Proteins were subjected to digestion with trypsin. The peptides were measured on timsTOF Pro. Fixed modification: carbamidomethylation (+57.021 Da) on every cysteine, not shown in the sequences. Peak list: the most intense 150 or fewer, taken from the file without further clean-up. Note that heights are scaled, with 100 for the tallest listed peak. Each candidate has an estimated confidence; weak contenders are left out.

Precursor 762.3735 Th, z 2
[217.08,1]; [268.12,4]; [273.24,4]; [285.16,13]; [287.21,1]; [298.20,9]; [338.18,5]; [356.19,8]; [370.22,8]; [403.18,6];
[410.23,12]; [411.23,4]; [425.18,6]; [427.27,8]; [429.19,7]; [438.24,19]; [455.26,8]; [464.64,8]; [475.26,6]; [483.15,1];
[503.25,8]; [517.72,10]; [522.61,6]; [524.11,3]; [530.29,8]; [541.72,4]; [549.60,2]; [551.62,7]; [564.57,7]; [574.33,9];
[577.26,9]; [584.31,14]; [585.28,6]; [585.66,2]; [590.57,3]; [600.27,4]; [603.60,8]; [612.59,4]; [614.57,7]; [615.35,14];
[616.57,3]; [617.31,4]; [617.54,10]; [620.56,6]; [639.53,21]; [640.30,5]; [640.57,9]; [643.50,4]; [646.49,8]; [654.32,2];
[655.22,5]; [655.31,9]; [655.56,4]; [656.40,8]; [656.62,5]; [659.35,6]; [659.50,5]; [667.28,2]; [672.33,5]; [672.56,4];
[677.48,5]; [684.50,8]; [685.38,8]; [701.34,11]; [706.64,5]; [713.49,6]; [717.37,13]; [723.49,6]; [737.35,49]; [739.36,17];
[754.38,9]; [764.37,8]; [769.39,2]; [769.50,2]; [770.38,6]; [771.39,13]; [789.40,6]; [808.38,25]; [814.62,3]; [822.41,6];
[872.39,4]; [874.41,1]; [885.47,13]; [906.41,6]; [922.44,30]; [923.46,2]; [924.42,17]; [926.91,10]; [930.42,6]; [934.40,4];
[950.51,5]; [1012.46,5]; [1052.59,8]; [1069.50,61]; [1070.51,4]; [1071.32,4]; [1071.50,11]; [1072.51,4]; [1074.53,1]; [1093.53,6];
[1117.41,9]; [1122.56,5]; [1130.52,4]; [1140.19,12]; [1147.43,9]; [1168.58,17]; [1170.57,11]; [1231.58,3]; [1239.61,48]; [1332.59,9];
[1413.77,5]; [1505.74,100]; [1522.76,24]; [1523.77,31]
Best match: QGVAVFNAPYSNTR, high
PTMs: none
Monoisotopic mass: 1522.7528 Da
Error: -13.4 ppm
Matched intensity: 30%
Bonds covered: 7 of 13
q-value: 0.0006
Neutral mass: 1522.732 Da
Residues the ladder does not order: Q1-V3, Y10-R14
Assignments:
268.12 → b3-NH3
285.16 → b3
338.18 → b4-H2O
356.19 → b4
438.24 → b5-NH3
455.26 → b5
584.31 → b6-H2O
640.30 → y5
737.35 → y6
769.39 → b8-H2O
770.38 → b8-NH3
808.38 → y7
922.44 → y8
1069.50 → y9
1168.58 → y10
1231.58 → b12-NH3
1239.61 → y11
1332.59 → b13-NH3